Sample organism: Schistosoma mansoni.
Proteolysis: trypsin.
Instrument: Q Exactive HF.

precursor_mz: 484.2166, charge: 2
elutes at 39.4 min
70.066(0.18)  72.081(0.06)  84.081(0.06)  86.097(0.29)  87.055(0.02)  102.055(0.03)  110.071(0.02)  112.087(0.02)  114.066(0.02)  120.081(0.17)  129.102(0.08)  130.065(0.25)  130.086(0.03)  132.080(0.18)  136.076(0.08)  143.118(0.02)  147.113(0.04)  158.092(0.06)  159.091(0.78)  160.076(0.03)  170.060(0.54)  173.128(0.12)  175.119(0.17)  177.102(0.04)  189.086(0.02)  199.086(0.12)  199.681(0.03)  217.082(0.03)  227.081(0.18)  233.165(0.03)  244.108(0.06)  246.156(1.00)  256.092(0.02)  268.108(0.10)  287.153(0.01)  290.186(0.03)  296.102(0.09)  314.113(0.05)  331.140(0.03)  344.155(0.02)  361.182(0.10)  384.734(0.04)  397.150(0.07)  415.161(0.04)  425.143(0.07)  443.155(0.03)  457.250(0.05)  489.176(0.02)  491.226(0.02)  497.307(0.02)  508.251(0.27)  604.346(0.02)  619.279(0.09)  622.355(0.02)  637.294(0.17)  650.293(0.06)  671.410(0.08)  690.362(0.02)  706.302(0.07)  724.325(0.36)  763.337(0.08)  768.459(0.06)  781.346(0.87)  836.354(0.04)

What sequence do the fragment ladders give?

At charge 2+, a precursor m/z of 484.2166 gives a neutral mass of 966.419 Da.

The y series goes from the C-terminus, and its starting value is water plus a proton (19.018):
y1 175.119: +156.101 = R
y2 246.156: +71.037 = A
y3 361.182: +115.026 = D
y4 508.251: +147.069 = F
y5 637.294: +129.043 = E
y6 724.325: +87.031 = S
y7 781.346: +57.021 = G
MH+ - last y ion: 186.08 = W

Take a proton (1.007) as the start and read the b series from the N-terminus:
b2 244.108: +243.101 = a gap that could be D + Q, or E + N, or G + W
b3 331.140: +87.032 = S

Spectrum assigned to WGSEFDAR (calc. 966.420 Da).

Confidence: near certain
Annotation: 102.055 imm E; 112.087 imm R-NH3; 120.081 imm F; 158.092 y1-NH3; 159.091 imm W; 175.119 y1; 189.086 internal-SE-CO; 217.082 internal-SE; 244.108 b2; 246.156 y2; 331.140 b3; 344.155 y3-NH3; 361.182 y3; 491.226 y4-NH3; 508.251 y4; 619.279 y5-H2O; 637.294 y5; 724.325 y6; 763.337 y7-H2O; 781.346 y7